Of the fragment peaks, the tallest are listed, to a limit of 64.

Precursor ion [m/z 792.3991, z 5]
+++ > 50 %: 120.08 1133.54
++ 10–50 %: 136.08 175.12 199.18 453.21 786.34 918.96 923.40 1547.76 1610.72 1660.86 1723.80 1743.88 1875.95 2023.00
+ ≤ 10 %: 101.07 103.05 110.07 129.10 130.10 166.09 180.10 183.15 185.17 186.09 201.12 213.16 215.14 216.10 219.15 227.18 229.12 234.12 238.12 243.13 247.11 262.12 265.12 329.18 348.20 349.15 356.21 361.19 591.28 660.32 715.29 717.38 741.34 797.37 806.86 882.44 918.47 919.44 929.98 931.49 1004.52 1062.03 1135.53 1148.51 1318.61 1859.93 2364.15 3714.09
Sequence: LM[+15.9949]NAGIRPHNNVVDITNFVLLEYGQPLHAFDYDR
Match probability: 0.90
Modified residues: oxidation on M2; Explained intensity: 83%; Source protein: Phenylalanine--tRNA ligase beta subunit (pheT, P17922); Organism: Bacillus subtilis; Precursor neutral mass: 3956.959 Da
Assigned peaks: 101.07: imm Q | 110.07: imm H | 120.08: imm F | 136.08: imm Y | 175.12: y1 | 185.17: int VL-CO | 186.09: int NA | 199.18: int LL-CO | 201.12: int DI-CO | 213.16: int VL | 215.14: int IT | 216.10: int TN | 227.18: int LL | 229.12: int DI | 243.13: int LE | 329.18: int ITN | 348.20: int PLH | 349.15: y5-H2O²⁺ | 356.21: int LLE | 361.19: int NFV | 453.21: y3 | 715.29: y5 | 741.34: y12²⁺ | 786.34: y6 | 918.96: y15²⁺ | 923.40: y7 | 1133.54: y9 | 1318.61: y11 | 1547.76: b14 | 1610.72: y13 | 1660.86: b15 | 1723.80: y14 | 1743.88: b16-H2O | 1875.95: b17 | 2023.00: b18

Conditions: Origin (species): Bacillus subtilis subsp. subtilis str. 168. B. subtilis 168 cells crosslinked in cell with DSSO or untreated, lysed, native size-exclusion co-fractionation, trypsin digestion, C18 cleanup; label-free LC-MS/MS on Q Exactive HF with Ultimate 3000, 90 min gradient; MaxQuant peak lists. Proteolysis: trypsin.